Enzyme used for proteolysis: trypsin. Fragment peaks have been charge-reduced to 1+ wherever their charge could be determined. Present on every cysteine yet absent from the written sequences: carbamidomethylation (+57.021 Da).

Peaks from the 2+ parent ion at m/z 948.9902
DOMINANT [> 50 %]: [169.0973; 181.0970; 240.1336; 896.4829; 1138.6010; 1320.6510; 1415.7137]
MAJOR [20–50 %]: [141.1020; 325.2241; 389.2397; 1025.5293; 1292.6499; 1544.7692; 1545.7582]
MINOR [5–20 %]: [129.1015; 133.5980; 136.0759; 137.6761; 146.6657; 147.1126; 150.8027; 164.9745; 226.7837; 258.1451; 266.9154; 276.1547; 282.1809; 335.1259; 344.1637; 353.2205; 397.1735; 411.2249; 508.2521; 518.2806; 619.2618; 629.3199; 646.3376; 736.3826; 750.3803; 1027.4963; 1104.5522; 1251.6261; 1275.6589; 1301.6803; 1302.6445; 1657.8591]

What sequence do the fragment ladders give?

The precursor ion at m/z 948.9902 carries charge 2+, so its neutral mass is 1895.966 Da.

Reading from the C-terminal end, the y series starts at water plus a proton (19.018):
y1 147.1126: +128.0948 = K
y2 276.1547: +129.0421 = E
y3 389.2397: +113.0850 = L/I
y4 518.2806: +129.0409 = E
y5 646.3376: +128.0570 = Q
y7 896.4829: +250.1453 = perhaps H + L/I (order unknown)
y8 1025.5293: +129.0464 = E
y9 1138.6010: +113.0717 = L/I
y10 1301.6803: +163.0793 = Y
y11 1415.7137: +114.0334 = N
y12 1544.7692: +129.0555 = E
y13 1657.8591: +113.0899 = L/I
Remainder from the last y ion to MH+: 239.11 = unidentified residues

Take a proton (1.007) as the start and read the b series from the N-terminus:
b2 169.0973: +168.0900 = perhaps A + P (order unknown)
b3 240.1336: +71.0363 = A
b4 353.2205: +113.0869 = L/I
b(n) 1251.6261: +898.4056 = unidentified residues

The steps fix [168.0900 Da]ALENYLE[250.1453 Da]QELEK, where a mass stands for residues that they leave open. Mass does not tell L from I, so L stands for either.

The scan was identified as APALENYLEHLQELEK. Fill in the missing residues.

168.0900: AP, 168.090 by calculation
250.1453: HL, 250.143 by calculation
The peptide's calculated mass is 1895.963 Da.

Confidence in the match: high, 99%
Fragment ions: 129.10 = y1-H2O, 136.08 = imm Y, 141.10 = a2, 147.11 = y1, 169.10 = b2, 240.13 = b3, 258.15 = y2-H2O, 276.15 = y2, 282.18 = int PAL, 325.22 = a4, 353.22 = b4, 389.24 = y3, 411.22 = int PALE, 508.25 = int EHLQ, 518.28 = y4, 629.32 = y5-NH3, 646.34 = y5, 896.48 = y7, 1025.53 = y8, 1138.60 = y9, 1251.63 = b11, 1301.68 = y10, 1415.71 = y11, 1544.77 = y12, 1657.86 = y13